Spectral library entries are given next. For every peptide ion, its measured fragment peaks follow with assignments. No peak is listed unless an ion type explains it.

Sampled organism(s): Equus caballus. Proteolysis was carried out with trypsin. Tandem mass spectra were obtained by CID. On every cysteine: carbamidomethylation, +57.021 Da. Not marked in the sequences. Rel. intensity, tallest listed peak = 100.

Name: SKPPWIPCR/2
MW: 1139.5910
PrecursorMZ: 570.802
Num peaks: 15
70.065 24 Imm-P
84.079 10 Imm-K-NH3
86.096 45 Imm-L/I
159.090 20 Imm-W
175.118 24 y1
216.136 12 b2
313.188 18 b3
414.714 17 y6++
463.241 100 y7++
527.280 16 y8++
562.290 17 parent-NH3++
596.316 19 b5
731.365 25 y5
828.428 34 y6
925.462 14 y7
Confidence: firm, 99%